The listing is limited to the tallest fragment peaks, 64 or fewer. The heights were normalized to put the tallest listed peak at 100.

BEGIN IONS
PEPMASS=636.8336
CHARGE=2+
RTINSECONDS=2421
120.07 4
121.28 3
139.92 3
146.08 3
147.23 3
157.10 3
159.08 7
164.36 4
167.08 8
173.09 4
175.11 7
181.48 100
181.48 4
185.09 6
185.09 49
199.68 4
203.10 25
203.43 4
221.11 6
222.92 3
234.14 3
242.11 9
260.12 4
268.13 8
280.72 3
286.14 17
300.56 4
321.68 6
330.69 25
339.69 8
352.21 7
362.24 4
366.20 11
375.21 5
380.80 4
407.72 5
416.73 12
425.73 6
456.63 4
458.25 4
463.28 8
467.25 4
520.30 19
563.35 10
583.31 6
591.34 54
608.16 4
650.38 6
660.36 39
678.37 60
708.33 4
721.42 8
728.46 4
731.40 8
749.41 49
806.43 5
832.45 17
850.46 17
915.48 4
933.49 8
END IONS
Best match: [+304.2071]-GTGASATTTTT
Certainty: 0.99
Mods: a TMTpro tag on the N-terminus | Precursor error: -0.2 ppm | Matched intensity: 50% | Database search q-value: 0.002 | Species: Mus musculus | Observed mass: 1271.653 Da | Termini: one end was not made by the enzyme
Ion assignments:
| m/z | ion |
|---|---|
| 678.37 | b5 |
| 591.34 | b4 |
| 749.41 | b6 |
| 660.36 | b5-18 |
| 203.10 | y2-18 |
| 520.30 | b3 |
| 832.45 | b7-18 |
| 850.46 | b7 |
| 563.35 | a4 |
| 242.11 | internal SAT-18 |
| 721.42 | a6 |
| 463.28 | b2 |
| 731.40 | b6-18 |
| 933.49 | b8-18 |
| 159.08 | internal TG |
| 221.11 | y2 |
| 650.38 | a5 |
| 120.07 | y1 |
| 173.09 | internal AT |
| 260.12 | internal SAT |
| 362.24 | b1 |

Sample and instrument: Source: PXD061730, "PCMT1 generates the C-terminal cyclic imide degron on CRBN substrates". The study covers Homo sapiens and Mus musculus. Conditions of this sample: run type: fraction series; material: hippocampus; tmt channels: wild type and Crbn knockout mice (4 each); fraction: 10. Proteins were proteolysed with trypsin. The spectra come from Orbitrap Eclipse, and fragmentation was by HCD.